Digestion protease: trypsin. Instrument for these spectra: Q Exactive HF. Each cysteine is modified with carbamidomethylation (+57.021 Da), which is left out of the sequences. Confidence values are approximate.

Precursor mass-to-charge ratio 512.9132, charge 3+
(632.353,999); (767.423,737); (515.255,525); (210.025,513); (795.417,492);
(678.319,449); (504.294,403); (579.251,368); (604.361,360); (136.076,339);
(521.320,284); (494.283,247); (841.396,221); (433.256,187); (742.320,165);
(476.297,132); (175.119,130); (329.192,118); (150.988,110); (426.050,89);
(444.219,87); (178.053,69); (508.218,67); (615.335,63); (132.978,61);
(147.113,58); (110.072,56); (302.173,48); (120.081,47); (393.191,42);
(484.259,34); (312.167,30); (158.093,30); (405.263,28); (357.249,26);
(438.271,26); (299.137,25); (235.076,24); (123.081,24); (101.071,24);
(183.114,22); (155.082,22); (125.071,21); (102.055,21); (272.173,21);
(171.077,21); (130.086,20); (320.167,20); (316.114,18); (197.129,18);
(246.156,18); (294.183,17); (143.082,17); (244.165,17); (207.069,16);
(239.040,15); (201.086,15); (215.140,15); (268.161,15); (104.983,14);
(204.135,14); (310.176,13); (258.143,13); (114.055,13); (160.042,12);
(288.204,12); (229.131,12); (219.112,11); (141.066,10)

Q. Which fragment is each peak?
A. immonium Q 101.071, immonium Y 136.076, y1-NH3 158.093, y1 175.119, y2-NH3 229.131, y2 246.156, y3-CH4SO 329.192, y3 393.191, a3 405.263, b3 433.256, y4-CH4SO 444.219, a4 476.297, b4 504.294, y4 508.218, b8²⁺ 515.255, y5 579.251, a5 604.361, b5 632.353, y6-CH4SO 678.319, y6 742.320, a6 767.423, b6 795.417

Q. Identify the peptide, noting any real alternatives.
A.
- RYIAQYYADM[+15.9949]AR - almost certain, 99%

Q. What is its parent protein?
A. Uncharacterized protein (CHLRE_03g157700v5, A8J7H8), residues 59 to 70.

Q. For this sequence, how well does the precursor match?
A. The theoretical value, m/z 512.9136, yields a relative error of -0.9 ppm.